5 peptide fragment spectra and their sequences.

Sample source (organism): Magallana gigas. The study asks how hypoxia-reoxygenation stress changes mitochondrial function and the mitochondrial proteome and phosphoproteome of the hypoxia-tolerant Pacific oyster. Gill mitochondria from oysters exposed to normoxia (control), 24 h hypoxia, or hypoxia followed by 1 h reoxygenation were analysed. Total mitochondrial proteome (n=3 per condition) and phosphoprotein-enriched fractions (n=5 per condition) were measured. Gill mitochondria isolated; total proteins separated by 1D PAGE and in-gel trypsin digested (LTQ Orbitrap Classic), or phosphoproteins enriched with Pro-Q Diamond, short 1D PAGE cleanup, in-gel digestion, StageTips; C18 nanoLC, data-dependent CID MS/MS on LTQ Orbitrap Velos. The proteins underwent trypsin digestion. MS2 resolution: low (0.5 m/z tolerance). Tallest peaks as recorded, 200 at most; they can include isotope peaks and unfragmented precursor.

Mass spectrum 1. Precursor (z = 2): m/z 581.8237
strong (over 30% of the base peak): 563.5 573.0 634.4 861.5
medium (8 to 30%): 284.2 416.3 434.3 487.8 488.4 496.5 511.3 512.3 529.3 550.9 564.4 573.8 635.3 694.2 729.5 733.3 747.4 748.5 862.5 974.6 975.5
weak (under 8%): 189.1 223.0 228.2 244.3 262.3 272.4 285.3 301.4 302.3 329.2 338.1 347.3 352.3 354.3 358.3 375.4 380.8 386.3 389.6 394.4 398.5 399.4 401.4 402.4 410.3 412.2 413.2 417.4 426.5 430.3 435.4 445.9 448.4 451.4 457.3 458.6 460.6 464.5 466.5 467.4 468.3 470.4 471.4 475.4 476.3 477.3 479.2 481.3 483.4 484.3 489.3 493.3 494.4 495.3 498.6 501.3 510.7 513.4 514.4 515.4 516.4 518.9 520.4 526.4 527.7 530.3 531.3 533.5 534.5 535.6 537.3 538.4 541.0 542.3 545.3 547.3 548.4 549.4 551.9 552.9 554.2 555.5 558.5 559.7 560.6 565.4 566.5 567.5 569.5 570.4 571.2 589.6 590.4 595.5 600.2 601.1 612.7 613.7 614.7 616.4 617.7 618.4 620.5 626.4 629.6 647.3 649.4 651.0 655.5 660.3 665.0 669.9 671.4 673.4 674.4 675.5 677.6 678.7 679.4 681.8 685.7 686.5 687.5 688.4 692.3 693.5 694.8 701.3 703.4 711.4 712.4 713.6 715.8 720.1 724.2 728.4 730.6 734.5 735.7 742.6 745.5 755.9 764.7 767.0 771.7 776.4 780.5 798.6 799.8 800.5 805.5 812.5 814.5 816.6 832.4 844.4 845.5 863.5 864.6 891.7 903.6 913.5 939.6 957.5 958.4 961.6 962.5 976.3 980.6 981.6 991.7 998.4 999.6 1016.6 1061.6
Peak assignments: b2 at 189.1 | b3-H2O at 284.2 | y3 at 347.3 | b4 or y4-H2O at 416.3 | y4 at 434.3 | y4 iso1 at 435.4 | y9(2+) at 487.8 | b5-H2O at 511.3 | b5 at 529.3 | b5 iso1 at 530.3 | y5 at 563.5 | prec-H2O(2+) at 573.0 | y6-H2O at 616.4 | y6 at 634.4 | y6 iso1 at 635.3 | b7-H2O at 711.4 | b7-NH3 at 712.4 | b7 or y7-H2O at 729.5 | y7 at 747.4 | y7 iso1 at 748.5 | b8 at 816.6 | y8 at 861.5 | y8 iso1 at 862.5 | y9 at 974.6 | y9 iso1 at 975.5 | b10 at 1016.6
Candidate: TSLNLAESSIK
Match confidence: probable, 90%
Next best: none found

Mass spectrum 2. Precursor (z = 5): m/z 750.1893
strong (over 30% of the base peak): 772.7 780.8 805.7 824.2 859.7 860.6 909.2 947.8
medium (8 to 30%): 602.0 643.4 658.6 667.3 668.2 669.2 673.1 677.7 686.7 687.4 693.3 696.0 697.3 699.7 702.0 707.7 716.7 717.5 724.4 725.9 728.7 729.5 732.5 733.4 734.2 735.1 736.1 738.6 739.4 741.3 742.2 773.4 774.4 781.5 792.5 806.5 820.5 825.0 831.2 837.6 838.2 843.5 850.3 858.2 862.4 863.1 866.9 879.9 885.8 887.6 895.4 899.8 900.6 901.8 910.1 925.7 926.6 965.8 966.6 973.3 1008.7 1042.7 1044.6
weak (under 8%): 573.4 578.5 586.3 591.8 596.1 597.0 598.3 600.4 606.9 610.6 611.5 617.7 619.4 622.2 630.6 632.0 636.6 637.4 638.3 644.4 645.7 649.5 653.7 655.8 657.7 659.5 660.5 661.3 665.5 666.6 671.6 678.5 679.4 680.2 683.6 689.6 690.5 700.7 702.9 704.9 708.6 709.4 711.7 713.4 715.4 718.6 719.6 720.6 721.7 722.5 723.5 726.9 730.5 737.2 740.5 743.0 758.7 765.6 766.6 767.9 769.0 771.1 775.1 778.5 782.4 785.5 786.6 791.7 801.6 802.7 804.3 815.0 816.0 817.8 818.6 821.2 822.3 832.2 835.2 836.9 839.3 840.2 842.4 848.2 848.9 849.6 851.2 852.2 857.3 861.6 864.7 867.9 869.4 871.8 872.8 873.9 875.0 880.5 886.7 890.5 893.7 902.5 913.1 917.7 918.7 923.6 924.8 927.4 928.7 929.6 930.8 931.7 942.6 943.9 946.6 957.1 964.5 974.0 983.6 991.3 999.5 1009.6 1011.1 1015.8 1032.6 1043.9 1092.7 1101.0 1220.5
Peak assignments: y21(3+) at 772.7 | y6 at 780.8 | y22(3+) at 805.7 | y14(2+) at 824.2 | y15(2+) at 859.7 | b16(2+) at 866.9 | y16(2+) at 909.2 | y17(2+) at 973.3 | y18(2+) at 1008.7
Candidate: GDEVDSLKFTQLVDIAAQVASGMGYLEENKLIHR
Match confidence: probable, 90%
Next best: none found

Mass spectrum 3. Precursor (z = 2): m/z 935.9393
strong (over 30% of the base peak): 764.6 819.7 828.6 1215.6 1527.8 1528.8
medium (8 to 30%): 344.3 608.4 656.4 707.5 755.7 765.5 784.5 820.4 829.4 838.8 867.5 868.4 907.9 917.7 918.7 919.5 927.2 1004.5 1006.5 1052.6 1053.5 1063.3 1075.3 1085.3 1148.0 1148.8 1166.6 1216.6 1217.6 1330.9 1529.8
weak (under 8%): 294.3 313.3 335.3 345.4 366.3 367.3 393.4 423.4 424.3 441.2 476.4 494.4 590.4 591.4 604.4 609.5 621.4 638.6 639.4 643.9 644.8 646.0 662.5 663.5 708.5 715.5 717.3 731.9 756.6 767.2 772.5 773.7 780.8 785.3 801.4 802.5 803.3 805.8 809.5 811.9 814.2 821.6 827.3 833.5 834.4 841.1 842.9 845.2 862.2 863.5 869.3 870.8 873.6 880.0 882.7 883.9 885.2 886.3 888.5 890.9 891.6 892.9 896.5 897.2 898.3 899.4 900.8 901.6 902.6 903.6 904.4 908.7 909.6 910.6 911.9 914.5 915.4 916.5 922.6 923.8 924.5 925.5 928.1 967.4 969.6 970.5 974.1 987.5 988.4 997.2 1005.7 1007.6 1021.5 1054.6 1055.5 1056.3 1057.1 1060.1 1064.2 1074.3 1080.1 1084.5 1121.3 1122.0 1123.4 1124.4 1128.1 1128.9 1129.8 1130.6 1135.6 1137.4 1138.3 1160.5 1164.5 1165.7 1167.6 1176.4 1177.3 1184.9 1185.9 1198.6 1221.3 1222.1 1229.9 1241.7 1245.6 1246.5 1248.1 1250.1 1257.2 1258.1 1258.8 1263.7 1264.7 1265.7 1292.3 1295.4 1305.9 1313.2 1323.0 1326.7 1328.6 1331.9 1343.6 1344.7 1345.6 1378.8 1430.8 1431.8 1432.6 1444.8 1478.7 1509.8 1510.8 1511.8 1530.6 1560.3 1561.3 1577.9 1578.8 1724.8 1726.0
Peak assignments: y2 at 294.3 | b3 at 344.3 | y3 at 393.4 | b4-NH3 at 424.3 | b4 at 441.2 | y4-H2O at 476.4 | y4 at 494.4 | y5-NH3 at 591.4 | y5 at 608.4 | y5 iso1 at 609.5 | b6-NH3 at 639.4 | b6 at 656.4 | y6 at 707.5 | y6 iso1 at 708.5 | y13(2+) at 764.6 | b7-H2O at 801.4 | y14-H2O(2+) or b7 at 819.7 | y14(2+) at 828.6 | y7 at 867.5 | y7 iso1 at 868.4 | b8-H2O at 915.4 | b8-NH3 at 916.5 | prec-H2O(2+) at 927.2 | b9-NH3 at 987.5 | b9-NH3 iso1 at 988.4 | b9 at 1004.5 | y9 at 1052.6 | y9 iso1 at 1053.5 | b10 at 1164.5 | y10 at 1215.6 | y10 iso1 at 1216.6 | b11-H2O at 1245.6 | y11-NH3 at 1326.7 | y11 at 1343.6 | y12 at 1430.8 | b13 at 1478.7 | y13-H2O at 1509.8 | y13-NH3 at 1510.8 | y13-NH3 iso1 at 1511.8 | y13 at 1527.8 | y13 iso1 at 1528.8 | b15 at 1724.8 | b15 iso1 at 1726.0
Candidate: SQQPSQYNAC(+57.02)VNTVFK
Match confidence: confident, 99%
Next best: none found

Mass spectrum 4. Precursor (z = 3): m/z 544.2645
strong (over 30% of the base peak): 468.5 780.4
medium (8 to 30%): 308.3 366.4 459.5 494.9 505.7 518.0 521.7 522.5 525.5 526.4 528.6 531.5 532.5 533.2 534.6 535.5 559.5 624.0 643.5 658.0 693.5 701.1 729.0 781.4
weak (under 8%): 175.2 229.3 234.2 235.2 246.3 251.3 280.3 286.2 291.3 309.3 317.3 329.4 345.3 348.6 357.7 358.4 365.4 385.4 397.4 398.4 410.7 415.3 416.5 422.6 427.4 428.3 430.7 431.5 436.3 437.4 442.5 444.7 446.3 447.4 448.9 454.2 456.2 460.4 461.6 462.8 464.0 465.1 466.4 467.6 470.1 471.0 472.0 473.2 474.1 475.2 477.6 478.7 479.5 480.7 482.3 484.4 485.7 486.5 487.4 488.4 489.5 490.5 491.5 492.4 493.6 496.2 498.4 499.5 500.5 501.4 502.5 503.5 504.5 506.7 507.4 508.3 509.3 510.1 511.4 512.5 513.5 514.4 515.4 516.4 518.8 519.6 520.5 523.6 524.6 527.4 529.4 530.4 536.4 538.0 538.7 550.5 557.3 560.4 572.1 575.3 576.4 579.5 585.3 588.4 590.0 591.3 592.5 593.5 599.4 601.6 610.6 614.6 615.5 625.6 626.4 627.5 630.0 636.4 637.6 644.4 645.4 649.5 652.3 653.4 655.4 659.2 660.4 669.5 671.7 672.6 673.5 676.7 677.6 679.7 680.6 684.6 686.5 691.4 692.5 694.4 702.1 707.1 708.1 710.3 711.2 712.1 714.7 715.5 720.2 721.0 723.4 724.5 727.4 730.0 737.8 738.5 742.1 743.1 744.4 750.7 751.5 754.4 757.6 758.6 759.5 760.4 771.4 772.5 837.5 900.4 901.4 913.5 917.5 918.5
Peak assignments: y1 at 175.2 | y6(2+) at 366.4 | y4 at 446.3 | y4 iso1 at 447.4 | y11(3+) at 468.5 | y8(2+) at 494.9 | b8(2+) at 528.6 | y9(2+) at 559.5 | y5 at 575.3 | y5 iso1 at 576.4 | y10(2+) at 624.0 | b5 at 643.5 | b5 iso1 at 644.4 | b10(2+) at 658.0 | b11(2+) at 693.5 | b12(2+) at 729.0 | b6 at 771.4 | b6 iso1 at 772.5 | b7 at 900.4 | b7 iso1 at 901.4
Candidate: LDREEQEREEAAR
Match confidence: confident, 99%
Next best: none found

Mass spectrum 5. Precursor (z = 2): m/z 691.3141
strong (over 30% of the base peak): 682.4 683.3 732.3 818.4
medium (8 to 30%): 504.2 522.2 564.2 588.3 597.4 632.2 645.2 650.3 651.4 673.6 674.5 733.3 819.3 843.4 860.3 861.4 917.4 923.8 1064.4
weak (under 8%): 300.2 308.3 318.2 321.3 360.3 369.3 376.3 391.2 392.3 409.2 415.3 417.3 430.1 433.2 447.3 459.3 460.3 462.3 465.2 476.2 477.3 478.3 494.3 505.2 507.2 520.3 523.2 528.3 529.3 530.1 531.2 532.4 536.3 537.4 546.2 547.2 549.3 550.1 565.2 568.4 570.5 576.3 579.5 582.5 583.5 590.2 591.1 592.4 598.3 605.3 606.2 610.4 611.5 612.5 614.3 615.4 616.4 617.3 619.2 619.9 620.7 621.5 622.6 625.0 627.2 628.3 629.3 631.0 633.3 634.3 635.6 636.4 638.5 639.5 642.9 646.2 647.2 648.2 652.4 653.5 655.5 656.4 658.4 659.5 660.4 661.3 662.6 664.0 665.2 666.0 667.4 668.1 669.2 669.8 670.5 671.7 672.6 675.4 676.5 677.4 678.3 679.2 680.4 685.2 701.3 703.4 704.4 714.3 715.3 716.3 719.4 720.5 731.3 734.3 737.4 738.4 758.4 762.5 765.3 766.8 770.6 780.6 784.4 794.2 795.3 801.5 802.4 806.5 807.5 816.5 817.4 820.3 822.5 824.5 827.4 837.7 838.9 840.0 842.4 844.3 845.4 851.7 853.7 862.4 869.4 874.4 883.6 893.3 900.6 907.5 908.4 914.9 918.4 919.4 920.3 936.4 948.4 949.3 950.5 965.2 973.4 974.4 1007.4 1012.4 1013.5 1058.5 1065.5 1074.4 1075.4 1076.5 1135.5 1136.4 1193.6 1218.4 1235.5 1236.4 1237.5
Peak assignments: y3 at 318.2 | b4-H2O at 391.2 | b4 at 409.2 | y4 at 433.2 | b5-H2O at 504.2 | b5-H2O iso1 at 505.2 | b5 at 522.2 | b5 iso1 at 523.2 | b6-H2O at 632.2 | y6 at 645.2 | y6 iso1 at 646.2 | b6 at 650.3 | b6 iso1 at 651.4 | prec-H2O(2+) at 682.4 | y7-H2O at 714.3 | y7-NH3 at 715.3 | y7-NH3 iso1 at 716.3 | y7 at 732.3 | y7 iso1 at 733.3 | b7 at 737.4 | b7 iso1 at 738.4 | y8-NH3 at 843.4 | y8-NH3 iso1 at 844.3 | y8 at 860.3 | y8 iso1 at 861.4 | b9 at 949.3 | y9 at 973.4 | y9 iso1 at 974.4 | b10 at 1064.4 | b10 iso1 at 1065.5 | b12 at 1235.5 | b12 iso1 at 1236.4
Candidate: SGYTIQSPDDGNK
Match confidence: probable, 90%
Next best: none found